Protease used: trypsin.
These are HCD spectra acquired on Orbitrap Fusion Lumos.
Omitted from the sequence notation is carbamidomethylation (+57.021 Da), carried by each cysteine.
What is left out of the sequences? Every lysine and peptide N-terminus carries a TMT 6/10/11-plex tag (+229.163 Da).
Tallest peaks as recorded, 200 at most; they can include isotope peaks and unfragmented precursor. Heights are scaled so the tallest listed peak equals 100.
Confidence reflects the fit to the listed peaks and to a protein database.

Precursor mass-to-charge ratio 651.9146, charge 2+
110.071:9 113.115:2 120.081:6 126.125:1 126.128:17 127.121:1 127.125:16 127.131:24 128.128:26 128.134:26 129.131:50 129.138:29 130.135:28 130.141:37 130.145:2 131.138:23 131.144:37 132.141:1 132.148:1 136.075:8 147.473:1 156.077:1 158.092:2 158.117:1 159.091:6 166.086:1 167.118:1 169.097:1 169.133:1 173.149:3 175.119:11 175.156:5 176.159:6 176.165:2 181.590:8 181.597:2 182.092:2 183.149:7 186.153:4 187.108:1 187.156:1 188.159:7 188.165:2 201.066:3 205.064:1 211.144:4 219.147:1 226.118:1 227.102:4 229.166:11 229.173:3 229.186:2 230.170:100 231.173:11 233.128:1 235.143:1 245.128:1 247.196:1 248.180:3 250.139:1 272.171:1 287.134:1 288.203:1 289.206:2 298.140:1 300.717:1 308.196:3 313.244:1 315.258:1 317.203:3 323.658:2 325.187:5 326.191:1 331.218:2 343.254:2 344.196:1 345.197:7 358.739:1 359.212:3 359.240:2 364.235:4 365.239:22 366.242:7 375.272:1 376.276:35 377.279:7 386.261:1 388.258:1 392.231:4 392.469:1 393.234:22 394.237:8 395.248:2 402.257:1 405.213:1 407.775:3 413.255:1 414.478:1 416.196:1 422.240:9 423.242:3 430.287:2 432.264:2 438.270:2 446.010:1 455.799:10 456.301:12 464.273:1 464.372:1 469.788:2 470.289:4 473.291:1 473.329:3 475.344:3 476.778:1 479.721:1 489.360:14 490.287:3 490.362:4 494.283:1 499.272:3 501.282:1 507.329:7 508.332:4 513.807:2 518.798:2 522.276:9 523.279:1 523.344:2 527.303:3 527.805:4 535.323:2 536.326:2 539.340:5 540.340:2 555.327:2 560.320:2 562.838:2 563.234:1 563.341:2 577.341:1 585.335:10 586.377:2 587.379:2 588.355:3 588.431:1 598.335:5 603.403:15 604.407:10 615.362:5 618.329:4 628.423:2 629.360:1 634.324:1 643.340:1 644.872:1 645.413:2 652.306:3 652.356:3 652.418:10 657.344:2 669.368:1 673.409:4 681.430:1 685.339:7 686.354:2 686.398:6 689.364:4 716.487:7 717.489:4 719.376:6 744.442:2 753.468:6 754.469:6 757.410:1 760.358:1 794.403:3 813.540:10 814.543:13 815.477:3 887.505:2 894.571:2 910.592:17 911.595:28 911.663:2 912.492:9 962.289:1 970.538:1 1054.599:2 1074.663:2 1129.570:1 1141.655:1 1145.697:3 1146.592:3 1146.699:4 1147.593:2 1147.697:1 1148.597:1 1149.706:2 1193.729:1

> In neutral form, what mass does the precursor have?
Take the m/z, subtract 1.00728, multiply what remains by 2, and you get 1301.815 Da.

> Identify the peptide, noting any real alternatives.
{"YPPINIK": "very high"}

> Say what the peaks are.
376.276 y_1
489.360 y_2
603.403 y_3
716.487 y_4
813.540 y_5
910.592 y_6
455.799 y_6 2+
393.234 b_1
490.287 b_2
586.377 y_3-NH3
365.239 a_1
308.196 internal PPI
325.187 internal PIN
422.240 internal PPIN
438.270 internal PINI
535.323 internal PPINI
136.075 imm Y
230.170 intact tag
126.125 tag reporter
126.128 tag reporter
127.121 tag reporter
127.125 tag reporter
127.131 tag reporter
128.128 tag reporter
128.134 tag reporter
129.131 tag reporter
129.138 tag reporter
130.135 tag reporter
130.141 tag reporter
130.145 tag reporter
131.138 tag reporter
131.144 tag reporter
132.141 tag reporter iso1
132.148 tag reporter iso1
231.173 intact tag iso1
326.191 internal PIN iso1
366.242 a_1 iso1
377.279 y_1 iso1
394.237 b_1 iso1
423.242 internal PPIN iso1
490.362 y_2 iso1
604.407 y_3 iso1
717.489 y_4 iso1

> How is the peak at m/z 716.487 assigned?
The identity of the m/z 716.487 peak is y_4: the last 4 residues (INIK), charge 1+.

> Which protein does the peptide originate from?
Collagen type VI alpha 6 chain (COL6A6, A0A4X1UYQ5), residues 2171 to 2177 (other genes whose proteins hold it: 8).

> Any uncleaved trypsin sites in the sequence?
Missed sites: 0.